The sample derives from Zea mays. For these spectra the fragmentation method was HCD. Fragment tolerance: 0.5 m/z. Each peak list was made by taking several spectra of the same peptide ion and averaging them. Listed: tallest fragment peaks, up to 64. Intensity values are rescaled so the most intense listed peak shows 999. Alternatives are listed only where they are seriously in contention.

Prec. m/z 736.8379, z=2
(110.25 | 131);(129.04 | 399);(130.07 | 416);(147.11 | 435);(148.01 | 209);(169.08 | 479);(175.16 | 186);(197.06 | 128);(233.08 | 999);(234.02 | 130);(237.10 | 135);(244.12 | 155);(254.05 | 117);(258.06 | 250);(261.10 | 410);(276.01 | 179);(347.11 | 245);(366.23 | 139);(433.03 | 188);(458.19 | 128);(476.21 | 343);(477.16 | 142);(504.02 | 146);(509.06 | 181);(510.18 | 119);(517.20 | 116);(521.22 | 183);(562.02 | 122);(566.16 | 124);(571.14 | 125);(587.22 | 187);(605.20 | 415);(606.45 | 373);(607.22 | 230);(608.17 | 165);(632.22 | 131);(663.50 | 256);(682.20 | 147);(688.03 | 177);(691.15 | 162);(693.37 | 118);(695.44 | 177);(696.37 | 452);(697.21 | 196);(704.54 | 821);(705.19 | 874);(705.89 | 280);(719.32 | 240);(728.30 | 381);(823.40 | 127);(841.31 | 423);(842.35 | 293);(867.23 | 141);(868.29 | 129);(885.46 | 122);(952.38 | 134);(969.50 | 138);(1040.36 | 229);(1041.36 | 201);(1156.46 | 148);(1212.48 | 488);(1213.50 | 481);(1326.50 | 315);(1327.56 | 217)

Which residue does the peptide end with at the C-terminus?
That is lysine (K).

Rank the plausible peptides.
M[+15.9949]LGDAQHVEEAEK (confidence 99%)

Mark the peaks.
129.04  y(1)-18
130.07  y(1)-17
147.11  y(1)
233.08  a(2)
258.06  y(2)-18
261.10  b(2)
276.01  y(2)
347.11  y(3)
433.03  b(4)
458.19  y(4)-18
476.21  y(4)
477.16  y(4) iso1
504.02  b(5)
587.22  y(5)-18
605.20  y(5)
632.22  b(6)
663.50  y(12)^2
841.31  y(7)
842.35  y(7) iso1
952.38  y(8)-17
969.50  y(8)
1040.36  y(9)
1212.48  y(11)
1326.50  b(12)
1327.56  b(12) iso1

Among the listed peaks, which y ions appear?
y1, y2, y3, y4, y5, y7, y8, y9, y11 and y12.

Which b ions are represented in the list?
b2, b4, b5, b6 and b12.

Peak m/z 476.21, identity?
Ion: y(4). m/z: 476.21. Corresponds to the last 4 residues (EAEK), charge 1+.